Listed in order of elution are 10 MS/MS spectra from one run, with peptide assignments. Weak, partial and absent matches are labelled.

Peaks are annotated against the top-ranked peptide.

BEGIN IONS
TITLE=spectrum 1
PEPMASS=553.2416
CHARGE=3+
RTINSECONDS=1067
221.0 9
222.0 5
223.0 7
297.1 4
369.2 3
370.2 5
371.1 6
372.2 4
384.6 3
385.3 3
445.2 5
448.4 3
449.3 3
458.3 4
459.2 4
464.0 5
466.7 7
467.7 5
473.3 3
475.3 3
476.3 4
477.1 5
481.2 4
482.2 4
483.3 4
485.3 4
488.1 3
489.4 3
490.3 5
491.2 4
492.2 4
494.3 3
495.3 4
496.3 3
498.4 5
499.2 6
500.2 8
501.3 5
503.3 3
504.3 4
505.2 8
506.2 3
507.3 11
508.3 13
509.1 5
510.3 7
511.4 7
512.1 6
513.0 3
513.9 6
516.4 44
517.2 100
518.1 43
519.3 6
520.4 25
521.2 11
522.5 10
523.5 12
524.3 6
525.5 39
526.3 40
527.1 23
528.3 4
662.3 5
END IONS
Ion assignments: -
Best hit: no peptide assigned
Neutral mass: 1656.703 Da

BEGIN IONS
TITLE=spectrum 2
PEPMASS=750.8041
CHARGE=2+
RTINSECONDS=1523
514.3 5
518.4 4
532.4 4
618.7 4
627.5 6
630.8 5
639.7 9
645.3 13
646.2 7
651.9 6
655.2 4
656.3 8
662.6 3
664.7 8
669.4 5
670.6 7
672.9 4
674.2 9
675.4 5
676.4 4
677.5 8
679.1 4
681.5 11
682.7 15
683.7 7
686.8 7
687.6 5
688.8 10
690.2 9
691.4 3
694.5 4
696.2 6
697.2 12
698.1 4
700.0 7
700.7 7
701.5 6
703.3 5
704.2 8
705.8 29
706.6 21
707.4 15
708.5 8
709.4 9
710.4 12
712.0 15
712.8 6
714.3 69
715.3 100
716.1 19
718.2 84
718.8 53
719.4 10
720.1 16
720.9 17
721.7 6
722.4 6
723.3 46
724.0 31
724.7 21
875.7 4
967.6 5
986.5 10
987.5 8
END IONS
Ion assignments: -
Best hit: no peptide assigned
Neutral mass: 1499.594 Da

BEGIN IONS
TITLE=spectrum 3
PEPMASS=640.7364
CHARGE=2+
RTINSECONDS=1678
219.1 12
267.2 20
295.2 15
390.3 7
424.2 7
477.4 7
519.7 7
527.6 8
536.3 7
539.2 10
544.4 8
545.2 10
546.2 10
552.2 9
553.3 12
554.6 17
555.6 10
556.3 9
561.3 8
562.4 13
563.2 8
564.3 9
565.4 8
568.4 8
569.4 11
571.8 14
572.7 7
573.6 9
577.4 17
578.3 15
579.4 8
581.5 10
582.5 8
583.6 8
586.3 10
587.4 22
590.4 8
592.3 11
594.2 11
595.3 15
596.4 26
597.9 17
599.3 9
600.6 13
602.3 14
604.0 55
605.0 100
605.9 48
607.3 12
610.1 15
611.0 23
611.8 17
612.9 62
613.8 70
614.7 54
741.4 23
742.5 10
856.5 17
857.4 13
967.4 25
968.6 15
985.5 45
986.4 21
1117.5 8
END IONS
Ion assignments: a2+ 267.2; b2+ 295.2; y2+ 390.3; b3+ 424.2; y3-NH3+ 536.3; b4+ 539.2; y3+ 553.3; y5+ 741.4; y5+ isotope 742.5; y6+ 856.5; y7-H2O+ 967.4; y7-H2O+ isotope 968.6; y7+ 985.5; y7+ isotope 986.4
Best hit: YMEDSTYY[Phospho]K as its M+1 isotope
Reliability: 45%
Lower-ranked matches: YMEDSTY[Phospho]YK as its M+1 isotope 20%
Neutral mass: 1279.458 Da (M+1 peak)

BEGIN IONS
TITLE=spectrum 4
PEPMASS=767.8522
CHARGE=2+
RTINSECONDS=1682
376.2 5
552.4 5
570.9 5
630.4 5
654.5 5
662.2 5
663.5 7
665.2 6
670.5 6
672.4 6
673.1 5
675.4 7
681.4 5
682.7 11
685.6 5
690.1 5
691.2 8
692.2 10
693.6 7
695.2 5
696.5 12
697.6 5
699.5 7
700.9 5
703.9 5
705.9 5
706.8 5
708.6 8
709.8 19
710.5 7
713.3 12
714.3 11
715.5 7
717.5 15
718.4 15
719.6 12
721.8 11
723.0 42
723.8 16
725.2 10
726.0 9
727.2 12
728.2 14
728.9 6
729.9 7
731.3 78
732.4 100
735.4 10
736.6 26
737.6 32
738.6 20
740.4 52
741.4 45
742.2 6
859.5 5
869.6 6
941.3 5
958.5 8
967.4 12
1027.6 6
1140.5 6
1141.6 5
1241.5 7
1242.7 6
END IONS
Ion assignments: y3+ 376.2; y6+ 675.4; y11++ 710.5; b5-NH3+ 713.3; b7-NH3+ 941.3; b7+ 958.5; b9-H2O+ 1140.5; b10-H2O+ 1241.5; b10-H2O+ isotope 1242.7
Best hit: NRESY[Phospho]EVSLTQK as its M+1 isotope
Reliability: 55%
Lower-ranked matches: NRES[Phospho]YEVSLTQK as its M+1 isotope 15%
Neutral mass: 1533.690 Da (M+1 peak)

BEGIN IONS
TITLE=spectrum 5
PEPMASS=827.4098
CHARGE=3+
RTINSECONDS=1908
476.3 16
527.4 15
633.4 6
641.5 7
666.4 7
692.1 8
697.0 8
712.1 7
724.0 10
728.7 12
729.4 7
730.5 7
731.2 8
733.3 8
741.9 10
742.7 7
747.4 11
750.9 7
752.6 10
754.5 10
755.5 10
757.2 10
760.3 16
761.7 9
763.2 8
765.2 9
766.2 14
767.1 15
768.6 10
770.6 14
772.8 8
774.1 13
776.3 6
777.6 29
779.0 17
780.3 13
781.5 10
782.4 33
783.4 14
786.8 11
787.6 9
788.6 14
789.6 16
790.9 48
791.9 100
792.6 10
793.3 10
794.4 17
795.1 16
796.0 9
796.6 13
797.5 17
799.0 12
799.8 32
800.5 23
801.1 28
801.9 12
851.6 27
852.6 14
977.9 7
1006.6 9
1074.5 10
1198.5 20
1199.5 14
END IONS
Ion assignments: y5+ 527.4; y6+ 641.5; b13++ 750.9; y7+ 754.5; a8+ 782.4; y13++ 786.8; y8+ 851.6; y8+ isotope 852.6; b10+ 1006.6
Best hit: RPAGSVQNPVY[Phospho]HNQPLNPAPSR as its M+1 isotope
Reliability: 40%
Lower-ranked matches: RPAGS[Phospho]VQNPVYHNQPLNPAPSR as its M+1 isotope 30%
Neutral mass: 2479.208 Da (M+1 peak)

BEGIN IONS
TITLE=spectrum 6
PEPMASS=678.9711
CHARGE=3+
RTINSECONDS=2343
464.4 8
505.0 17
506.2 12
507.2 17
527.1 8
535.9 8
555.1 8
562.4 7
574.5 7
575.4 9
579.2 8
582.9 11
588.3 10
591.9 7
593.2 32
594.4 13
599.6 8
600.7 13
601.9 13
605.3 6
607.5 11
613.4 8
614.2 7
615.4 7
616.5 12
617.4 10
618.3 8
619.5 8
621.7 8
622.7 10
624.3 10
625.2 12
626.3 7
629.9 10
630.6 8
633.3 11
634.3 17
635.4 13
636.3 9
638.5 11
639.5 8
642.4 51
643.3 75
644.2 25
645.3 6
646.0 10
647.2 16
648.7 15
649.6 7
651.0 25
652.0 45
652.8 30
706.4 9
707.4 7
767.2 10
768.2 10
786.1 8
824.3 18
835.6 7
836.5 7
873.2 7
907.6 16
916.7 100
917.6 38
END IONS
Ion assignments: y4+ 464.4; b9++ 535.9; y5+ 593.2; y5+ isotope 594.4; y6+ 706.4; y7+ 835.6; y15++ 916.7
Best hit: TTSVISHTY[Phospho]EEIETESK as its M+1 isotope
Reliability: 55%
Lower-ranked matches: TTSVIS[Phospho]HTYEEIETESK as its M+1 isotope 5%
Neutral mass: 2033.891 Da (M+1 peak)

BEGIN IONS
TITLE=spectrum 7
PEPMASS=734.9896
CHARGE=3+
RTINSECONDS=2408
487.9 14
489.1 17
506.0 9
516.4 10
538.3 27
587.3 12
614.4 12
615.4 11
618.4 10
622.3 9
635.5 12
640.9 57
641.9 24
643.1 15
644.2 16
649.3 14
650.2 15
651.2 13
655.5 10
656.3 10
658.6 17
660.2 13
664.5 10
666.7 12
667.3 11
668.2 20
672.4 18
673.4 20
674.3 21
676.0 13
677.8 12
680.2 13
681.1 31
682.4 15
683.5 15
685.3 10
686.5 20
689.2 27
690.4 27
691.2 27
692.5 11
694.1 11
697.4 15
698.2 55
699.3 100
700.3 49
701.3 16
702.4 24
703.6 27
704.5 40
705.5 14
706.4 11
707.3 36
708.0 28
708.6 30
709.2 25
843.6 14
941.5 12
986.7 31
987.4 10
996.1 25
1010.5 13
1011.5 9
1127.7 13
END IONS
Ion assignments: y3+ 489.1; b5+ 516.4; y4+ 618.4; b9+ 941.5
Best hit: LVGMDPEQASVTNQNEY[Phospho]AR as its M+1 isotope
Reliability: 40%
Neutral mass: 2201.947 Da (M+1 peak)

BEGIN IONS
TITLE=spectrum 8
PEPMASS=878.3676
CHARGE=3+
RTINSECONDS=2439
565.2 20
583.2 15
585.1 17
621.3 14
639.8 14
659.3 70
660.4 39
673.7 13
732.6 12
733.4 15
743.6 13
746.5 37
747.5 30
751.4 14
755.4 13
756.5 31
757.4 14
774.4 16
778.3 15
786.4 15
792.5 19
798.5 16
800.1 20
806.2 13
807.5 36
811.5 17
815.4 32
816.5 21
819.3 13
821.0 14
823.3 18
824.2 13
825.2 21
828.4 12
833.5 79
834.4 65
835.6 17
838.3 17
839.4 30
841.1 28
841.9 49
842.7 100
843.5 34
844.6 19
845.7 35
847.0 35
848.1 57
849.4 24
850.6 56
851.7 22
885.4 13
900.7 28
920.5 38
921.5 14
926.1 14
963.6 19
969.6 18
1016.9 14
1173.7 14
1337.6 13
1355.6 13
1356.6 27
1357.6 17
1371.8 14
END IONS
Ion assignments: y12++ 639.8; y6+ 659.3; y6+ isotope 660.4; b14-H3PO4++ 743.6; y7+ 746.5; b14++ or b7-H2O+ 792.5; y8+ 833.5; prec-H3PO4+++ 845.7; b15-H2O++ 848.1; b16++ 900.7; y9+ 920.5; y9+ isotope 921.5; b12+ 1355.6
Best hit: GLNTS[Phospho]QESDDDILDESSSPEGTQK as its M+1 isotope
Reliability: 40%
Lower-ranked matches: GLNTSQES[Phospho]DDDILDESSSPEGTQK as its M+1 isotope 30%; GLNT[Phospho]SQESDDDILDESSSPEGTQK as its M+1 isotope 20%
Neutral mass: 2632.081 Da (M+1 peak)

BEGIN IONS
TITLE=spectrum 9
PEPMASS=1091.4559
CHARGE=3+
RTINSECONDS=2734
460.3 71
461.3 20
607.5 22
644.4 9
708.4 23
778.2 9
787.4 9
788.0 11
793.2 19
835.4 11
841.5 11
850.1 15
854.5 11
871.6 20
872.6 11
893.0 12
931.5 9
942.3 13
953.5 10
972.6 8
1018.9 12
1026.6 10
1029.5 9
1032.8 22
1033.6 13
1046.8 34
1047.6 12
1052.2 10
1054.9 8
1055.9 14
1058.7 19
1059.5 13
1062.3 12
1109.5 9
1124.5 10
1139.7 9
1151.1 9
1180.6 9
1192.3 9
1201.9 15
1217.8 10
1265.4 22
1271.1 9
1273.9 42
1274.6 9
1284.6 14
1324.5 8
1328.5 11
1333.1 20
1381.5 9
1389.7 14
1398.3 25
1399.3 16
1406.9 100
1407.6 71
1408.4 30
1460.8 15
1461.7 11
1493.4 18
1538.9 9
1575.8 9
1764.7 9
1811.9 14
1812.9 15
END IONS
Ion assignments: y4+ 460.3; y4+ isotope 461.3; y5+ 607.5; y6+ 708.4; b15++ 850.1; y7-NH3+ 854.5; y7+ 871.6; y7+ isotope 872.6; y8+ 972.6; y19++ 1180.6; b21-H2O++ 1192.3; b22-H2O++ 1273.9; b23++ 1333.1; b24++ 1406.9; y12+ 1460.8; y12+ isotope 1461.7; b16+ 1811.9; b16+ isotope 1812.9
Best hit: THAVSVSETDDY[Phospho]AEIIDEEDTYTM[Oxidation]PSTR as its M+1 isotope
Reliability: 60%
Lower-ranked matches: THAVS[Phospho]VSETDDYAEIIDEEDTYTM[Oxidation]PSTR as its M+1 isotope 10%; THAVSVS[Phospho]ETDDYAEIIDEEDTYTM[Oxidation]PSTR as its M+1 isotope 10%; T[Phospho]HAVSVSETDDYAEIIDEEDTYTM[Oxidation]PSTR as its M+1 isotope 5%
Neutral mass: 3271.346 Da (M+1 peak)

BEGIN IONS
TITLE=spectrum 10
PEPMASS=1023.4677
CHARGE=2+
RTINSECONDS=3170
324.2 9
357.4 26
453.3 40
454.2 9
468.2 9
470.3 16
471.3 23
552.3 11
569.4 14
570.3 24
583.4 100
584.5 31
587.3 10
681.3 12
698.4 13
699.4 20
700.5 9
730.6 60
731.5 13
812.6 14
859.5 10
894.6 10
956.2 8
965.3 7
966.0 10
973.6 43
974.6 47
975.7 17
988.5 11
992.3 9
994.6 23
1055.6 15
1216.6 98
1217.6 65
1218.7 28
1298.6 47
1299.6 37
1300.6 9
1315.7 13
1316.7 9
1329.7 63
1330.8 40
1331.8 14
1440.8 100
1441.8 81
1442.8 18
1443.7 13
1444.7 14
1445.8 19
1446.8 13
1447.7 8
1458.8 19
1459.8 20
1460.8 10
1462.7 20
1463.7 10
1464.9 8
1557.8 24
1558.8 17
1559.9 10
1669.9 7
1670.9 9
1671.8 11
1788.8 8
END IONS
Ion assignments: y3+ 357.4; b4-H2O+ 470.3; b4-NH3+ 471.3; b5-H2O+ 569.4; b5-NH3+ 570.3; y5+ 583.4; y5+ isotope 584.5; b5+ 587.3; b6-H2O+ 698.4; b6-NH3+ 699.4; b6-NH3+ isotope 700.5; y6+ 730.6; y6+ isotope 731.5; y7+ 859.5; y14++ 894.6; y8+ 973.6; y9+ 1216.6; y9+ isotope 1217.6; b10-NH3+ 1298.6; b10-NH3+ isotope 1299.6; b10+ 1315.7; b10+ isotope 1316.7; y10+ 1329.7; y10+ isotope 1330.8; b11-H2O+ 1444.7; y11+ 1458.8; y11+ isotope 1459.8; b11+ 1462.7; b11+ isotope 1463.7; y12+ 1557.8; y12+ isotope 1558.8; y13-NH3+ 1669.9
Best hit: QETEVELY[Phospho]NEFPEPIK as its M+1 isotope
Reliability: 99%
Calculated mass: 2043.9078 Da | Share of listed intensity explained: 60% | Neutral mass: 2044.921 Da (M+1 peak)

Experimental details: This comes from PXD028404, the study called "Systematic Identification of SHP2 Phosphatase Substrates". Organism: Homo sapiens. The study identifies direct substrates of the tyrosine phosphatase SHP2 (PTPN11) by combining three phosphoproteomic experiments in SHP2-knockout HEK293 cells re-expressing wild-type or substrate-trapping (C459S/D425A) SHP2 after EGF stimulation. The experiments are pull-down of the trapping mutant complex, global phosphotyrosine profiling, and an in vitro dephosphorylation assay of vanadate-released trapped substrates. DOK1 pull-downs were used for validation. Recorded for this sample: strain: HEK293 SHP2 knockout; material: cells; genotype: SHP2 C459S/D425A substrate-trapping mutant; treatment: EGF; extract: global, PT66 phosphotyrosine antibody and PolyMAC enrichment. The protease used was trypsin. Acquired on LTQ Orbitrap Velos with CID. Fragments were measured at unit resolution, so match them within 0.5 m/z.